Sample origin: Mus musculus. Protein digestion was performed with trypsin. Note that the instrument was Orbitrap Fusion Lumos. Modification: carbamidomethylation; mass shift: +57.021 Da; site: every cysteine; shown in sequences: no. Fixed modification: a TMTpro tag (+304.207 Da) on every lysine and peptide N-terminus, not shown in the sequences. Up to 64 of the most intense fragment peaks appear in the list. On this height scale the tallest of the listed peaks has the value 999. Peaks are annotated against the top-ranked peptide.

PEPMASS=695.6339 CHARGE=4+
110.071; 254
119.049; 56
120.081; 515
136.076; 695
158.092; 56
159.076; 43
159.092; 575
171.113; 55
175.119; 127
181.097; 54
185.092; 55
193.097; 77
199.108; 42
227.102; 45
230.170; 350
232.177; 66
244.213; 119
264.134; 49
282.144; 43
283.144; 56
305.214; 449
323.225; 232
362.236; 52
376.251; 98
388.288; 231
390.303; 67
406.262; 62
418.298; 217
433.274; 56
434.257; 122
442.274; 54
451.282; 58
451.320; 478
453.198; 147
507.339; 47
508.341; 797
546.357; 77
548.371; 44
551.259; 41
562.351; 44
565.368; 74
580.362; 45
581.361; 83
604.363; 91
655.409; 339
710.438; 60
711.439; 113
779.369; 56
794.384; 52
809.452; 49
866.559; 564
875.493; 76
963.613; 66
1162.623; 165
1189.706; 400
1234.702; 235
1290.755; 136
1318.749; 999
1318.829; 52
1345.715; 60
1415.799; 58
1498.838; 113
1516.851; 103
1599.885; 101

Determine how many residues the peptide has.
Its length is 16 residues.

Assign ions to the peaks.
451.320 is y1; 508.341 is y2; 655.409 is y3; 875.493 is y5; 1162.623 is y7; 434.257 is b1; 866.559 is b2; 963.613 is b3; 1189.706 is b5; 1318.749 is b6; 1415.799 is b7; 1516.851 is b8; 809.452 is b9^2; 1498.838 is b8-H2O; 1599.885 is b9-H2O; 406.262 is a1; 1290.755 is a6; 159.076 is TG internal; 171.113 is PT-CO internal; 181.097 is PT-H2O internal; 199.108 is PT internal; 227.102 is PE internal; 453.198 is PPEE internal; 120.081 is immonium F; 136.076 is immonium Y; 159.092 is immonium W; 305.214 is whole tag

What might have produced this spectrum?
EKPPEEPTTWTGYFGK (very high)

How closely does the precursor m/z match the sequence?
m/z (calc) = 695.6335; error = +0.5 ppm.

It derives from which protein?
WD repeat domain phosphoinositide-interacting protein 2 (Wipi2, Q80W47), residues 264 to 279.

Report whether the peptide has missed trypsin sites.
No missed cleavages.

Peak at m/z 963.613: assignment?
m/z 963.613 is due to b3, that is, the first 3 residues (EKP), charge 1+.